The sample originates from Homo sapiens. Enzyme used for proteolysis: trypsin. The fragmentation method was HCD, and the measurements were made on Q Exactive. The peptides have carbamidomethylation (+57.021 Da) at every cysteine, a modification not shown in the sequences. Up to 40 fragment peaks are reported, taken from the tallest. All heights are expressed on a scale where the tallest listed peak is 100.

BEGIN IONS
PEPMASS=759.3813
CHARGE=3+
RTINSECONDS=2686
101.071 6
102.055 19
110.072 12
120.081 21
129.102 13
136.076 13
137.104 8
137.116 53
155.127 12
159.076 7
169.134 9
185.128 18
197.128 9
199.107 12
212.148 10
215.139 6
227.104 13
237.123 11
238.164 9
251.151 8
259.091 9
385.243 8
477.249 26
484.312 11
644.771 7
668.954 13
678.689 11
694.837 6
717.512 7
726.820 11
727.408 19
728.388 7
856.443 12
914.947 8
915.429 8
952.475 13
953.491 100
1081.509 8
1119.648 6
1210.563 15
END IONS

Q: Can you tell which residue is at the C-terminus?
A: Arginine, i.e. R.

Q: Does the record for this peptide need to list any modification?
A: Yes, it carries a heavy SILAC label on K2 and a heavy SILAC label on R21.

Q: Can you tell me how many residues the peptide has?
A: Length: 21 residues.

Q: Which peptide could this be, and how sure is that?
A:
- TK(+8)VGDGDLSAEEIPENEVSLR(+10) | high, 99%

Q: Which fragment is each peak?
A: Imm-E at 102.06; internal SA at 159.08; y1 at 185.13; internal PE-CO at 199.11; internal PE at 227.10; b2 at 238.16; internal EE at 259.09; y3 at 385.24; y8 2+ at 477.25; y4 at 484.31; y6 at 727.41; y7 at 856.44; b10 at 952.48; y8 at 953.49; b11 at 1081.51; b12 at 1210.56

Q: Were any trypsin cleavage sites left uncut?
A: None were missed.

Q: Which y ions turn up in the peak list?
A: y1, y3, y4, y6, y7 and y8.